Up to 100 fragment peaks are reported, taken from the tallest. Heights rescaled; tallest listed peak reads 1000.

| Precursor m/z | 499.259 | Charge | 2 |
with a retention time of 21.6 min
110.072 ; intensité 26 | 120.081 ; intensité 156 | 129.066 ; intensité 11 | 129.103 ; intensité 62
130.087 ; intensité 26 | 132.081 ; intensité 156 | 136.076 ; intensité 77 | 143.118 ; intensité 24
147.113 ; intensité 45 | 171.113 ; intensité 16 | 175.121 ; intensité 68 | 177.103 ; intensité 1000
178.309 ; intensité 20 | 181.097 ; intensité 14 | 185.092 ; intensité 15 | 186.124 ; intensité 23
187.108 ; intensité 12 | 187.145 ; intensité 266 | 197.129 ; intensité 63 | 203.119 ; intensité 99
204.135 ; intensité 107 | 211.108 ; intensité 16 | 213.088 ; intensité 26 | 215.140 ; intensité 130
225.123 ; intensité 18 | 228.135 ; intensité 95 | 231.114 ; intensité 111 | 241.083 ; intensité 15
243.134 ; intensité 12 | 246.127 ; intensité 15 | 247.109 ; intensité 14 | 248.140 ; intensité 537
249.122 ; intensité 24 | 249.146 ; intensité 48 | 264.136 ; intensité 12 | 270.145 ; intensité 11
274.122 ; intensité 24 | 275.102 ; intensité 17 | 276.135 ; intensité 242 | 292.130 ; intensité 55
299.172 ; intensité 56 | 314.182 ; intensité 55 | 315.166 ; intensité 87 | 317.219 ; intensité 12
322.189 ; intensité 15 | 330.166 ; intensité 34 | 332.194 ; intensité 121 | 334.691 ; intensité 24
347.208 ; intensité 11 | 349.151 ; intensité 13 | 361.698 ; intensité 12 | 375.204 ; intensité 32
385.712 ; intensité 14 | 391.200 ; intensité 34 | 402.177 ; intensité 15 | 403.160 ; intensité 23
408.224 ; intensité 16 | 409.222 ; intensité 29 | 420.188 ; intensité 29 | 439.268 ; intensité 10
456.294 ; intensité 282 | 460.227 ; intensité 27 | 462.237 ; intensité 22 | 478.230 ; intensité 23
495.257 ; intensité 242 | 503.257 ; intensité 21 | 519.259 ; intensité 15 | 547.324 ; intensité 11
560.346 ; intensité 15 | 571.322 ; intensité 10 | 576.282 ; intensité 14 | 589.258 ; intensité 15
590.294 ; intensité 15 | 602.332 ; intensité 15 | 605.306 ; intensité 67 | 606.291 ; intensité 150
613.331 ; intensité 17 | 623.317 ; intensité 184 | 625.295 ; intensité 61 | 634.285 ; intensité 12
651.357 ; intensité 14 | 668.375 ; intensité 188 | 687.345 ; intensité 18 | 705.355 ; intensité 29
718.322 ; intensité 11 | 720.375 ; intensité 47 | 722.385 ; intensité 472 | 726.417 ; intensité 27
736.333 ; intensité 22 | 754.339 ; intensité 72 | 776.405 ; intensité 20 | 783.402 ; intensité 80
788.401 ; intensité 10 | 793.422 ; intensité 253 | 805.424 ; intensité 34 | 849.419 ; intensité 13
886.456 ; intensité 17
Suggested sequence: [Carbamidomethyl]-FAVQYQGK
Reliability: high
Mods: carbamidomethylation on the N-terminus
Matched intensity: 63%
Measured neutral mass: 996.503 Da
Order not shown by the fragments: none
Assignments:
- 120.08: F immonium
- 129.10: y1-H2O
- 130.09: y1-NH3
- 136.08: Y immonium
- 143.12: internal-AV-CO
- 147.11: y1
- 171.11: internal-AV
- 177.10: a1
- 186.12: y2-H2O
- 187.11: y2-NH3
- 204.14: y2
- 228.14: internal-VQ
- 248.14: a2
- 264.14: internal-QY-CO
- 276.14: b2
- 292.13: internal-QY
- 299.17: internal-AVQ
- 314.18: y3-H2O
- 315.17: y3-NH3
- 332.19: y3
- 347.21: a3
- 349.15: internal-YQG
- 361.70: y6^2
- 375.20: b3
- 391.20: internal-VQY
- 420.19: internal-QYQ
- 462.24: internal-AVQY
- 478.23: y4-NH3
- 495.26: y4
- 519.26: internal-VQYQ
- 606.29: y5-NH3
- 623.32: y5
- 705.36: y6-NH3
- 722.39: y6
- 793.42: y7

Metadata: Protease: trypsin. How were the spectra acquired? On Orbitrap Fusion Lumos, using HCD.